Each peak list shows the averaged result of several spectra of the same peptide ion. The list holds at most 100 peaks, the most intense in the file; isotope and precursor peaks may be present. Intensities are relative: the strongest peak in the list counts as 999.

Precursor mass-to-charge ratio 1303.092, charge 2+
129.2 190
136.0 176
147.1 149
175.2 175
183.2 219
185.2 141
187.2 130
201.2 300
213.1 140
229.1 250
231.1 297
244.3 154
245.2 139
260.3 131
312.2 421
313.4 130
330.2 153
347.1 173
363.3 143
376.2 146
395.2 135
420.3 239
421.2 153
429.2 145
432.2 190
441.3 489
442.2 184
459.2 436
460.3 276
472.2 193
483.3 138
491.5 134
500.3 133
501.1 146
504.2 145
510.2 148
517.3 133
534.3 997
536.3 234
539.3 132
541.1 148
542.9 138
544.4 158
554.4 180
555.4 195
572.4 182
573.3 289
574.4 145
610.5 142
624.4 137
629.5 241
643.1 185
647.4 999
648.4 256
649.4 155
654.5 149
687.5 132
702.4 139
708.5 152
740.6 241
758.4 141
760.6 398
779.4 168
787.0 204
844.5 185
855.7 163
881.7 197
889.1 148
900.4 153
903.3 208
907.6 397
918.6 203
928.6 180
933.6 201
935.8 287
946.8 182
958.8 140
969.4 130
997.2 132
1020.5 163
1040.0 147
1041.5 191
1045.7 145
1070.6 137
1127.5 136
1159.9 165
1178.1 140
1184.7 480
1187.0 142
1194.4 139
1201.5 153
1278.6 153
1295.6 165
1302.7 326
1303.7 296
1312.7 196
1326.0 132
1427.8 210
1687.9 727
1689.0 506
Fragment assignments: y6 (647.4), y5 (534.3), y15 (1687.9), y15 M+1 (1689.0), b4-H2O (441.3), y11 (1184.7), b4 (459.2), b3-H2O (312.2), y7 (760.6), y8 (907.6), a2 (201.2), y6 M+1 (648.4), b2 (229.1), b6 (629.5), y4 (420.3), y13 (1427.8), b8 (918.6), y12 (1312.7), y1-H2O (129.2), y15++ (844.5), b4-H2O M+1 (442.2), b5 (572.4), b5-H2O (554.4), a5 (544.4), b8-H2O (900.4), b3 (330.2), y1 (147.1), y3 (363.3), b7 (758.4), y9 (1070.6), y10 (1127.5), y5-NH3 (517.3)
Potential peptides:
1. DLTELGEC(+57.02)PYDQGGYFIINGSEK - 0.99
Mods: carbamidomethylation on C8; Chemical formula: C114H169N27O41S; Monoisotopic mass: 2604.1690 Da; Share of listed intensity explained: 46%; Cleavages seen: 19 of 22; Stretches of unproven order: D1-L2, P9-Y10, S21-E22

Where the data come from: Material from Zea mays was analysed. MS/MS fragmentation: HCD. Expect fragment mass errors of up to 0.5 m/z.